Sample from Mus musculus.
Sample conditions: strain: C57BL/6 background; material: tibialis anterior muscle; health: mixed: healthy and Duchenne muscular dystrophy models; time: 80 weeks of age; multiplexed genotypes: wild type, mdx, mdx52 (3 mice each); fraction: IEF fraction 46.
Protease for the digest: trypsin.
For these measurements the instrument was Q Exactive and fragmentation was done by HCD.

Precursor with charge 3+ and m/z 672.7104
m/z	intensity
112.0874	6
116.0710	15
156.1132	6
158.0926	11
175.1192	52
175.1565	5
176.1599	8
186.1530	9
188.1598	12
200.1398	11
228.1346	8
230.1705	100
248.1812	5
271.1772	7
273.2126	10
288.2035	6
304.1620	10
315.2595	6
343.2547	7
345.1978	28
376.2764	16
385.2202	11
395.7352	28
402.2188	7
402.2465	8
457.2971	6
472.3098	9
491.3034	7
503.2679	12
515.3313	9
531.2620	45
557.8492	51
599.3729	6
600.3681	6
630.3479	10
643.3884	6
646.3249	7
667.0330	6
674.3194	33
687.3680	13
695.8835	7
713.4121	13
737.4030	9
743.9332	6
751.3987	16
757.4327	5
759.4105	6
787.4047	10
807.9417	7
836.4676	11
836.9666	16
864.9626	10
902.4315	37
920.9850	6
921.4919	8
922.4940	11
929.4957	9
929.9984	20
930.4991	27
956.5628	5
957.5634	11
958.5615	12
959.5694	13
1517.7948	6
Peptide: (+229.16)-DGEE(+14.02)IDK(+229.16)NQINIR
Est. probability: 0.90
PTMs: a TMT 6/10/11-plex tag on the N-terminus, methylation on E4 and a TMT 6/10/11-plex tag on K7; Formula: C80[13C]8H148N22[15N]2O29; Precursor error: +2.0 ppm; Intensity explained: 65%; Bonds covered: 12 of 12; Source protein: Myosin-binding protein C, slow-type (Mybpc1, A0A571BEN1); Position in protein: 845-857; Measured neutral mass: 2015.109 Da
Assignments:
112.0874	6	immonium R-NH3
116.0710	15	unassigned
156.1132	6	unassigned
158.0926	11	y1-NH3
175.1192	52	y1
175.1565	5	unassigned
176.1599	8	unassigned
186.1530	9	unassigned
188.1598	12	unassigned
200.1398	11	internal IN-CO
228.1346	8	internal IN
230.1705	100	intact tag
248.1812	5	unassigned
271.1772	7	y2-NH3
273.2126	10	unassigned
288.2035	6	y2
304.1620	10	unassigned
315.2595	6	unassigned
343.2547	7	unassigned
345.1978	28	b1
376.2764	16	unassigned
385.2202	11	y3-NH3
395.7352	28	unassigned
402.2188	7	b2
402.2465	8	y3
457.2971	6	unassigned
472.3098	9	internal K(+229.16)N
491.3034	7	unassigned
503.2679	12	a3
515.3313	9	y4
531.2620	45	b3
557.8492	51	y7^2+
599.3729	6	unassigned
600.3681	6	internal K(+229.16)NQ
630.3479	10	b7^2+
643.3884	6	y5
646.3249	7	a4
667.0330	6	precursor-NH3^3+
674.3194	33	b4
687.3680	13	b8^2+
695.8835	7	unassigned
713.4121	13	unassigned
737.4030	9	unassigned
743.9332	6	unassigned
751.3987	16	b9^2+
757.4327	5	y6
759.4105	6	a5
787.4047	10	b5
807.9417	7	b10^2+
836.4676	11	y12^2+
836.9666	16	y12^2+ M+1
864.9626	10	b11^2+
902.4315	37	b6
920.9850	6	unassigned
921.4919	8	unassigned
922.4940	11	unassigned
929.4957	9	unassigned
929.9984	20	unassigned
930.4991	27	unassigned
956.5628	5	unassigned
957.5634	11	unassigned
958.5615	12	unassigned
959.5694	13	unassigned
1517.7948	6	unassigned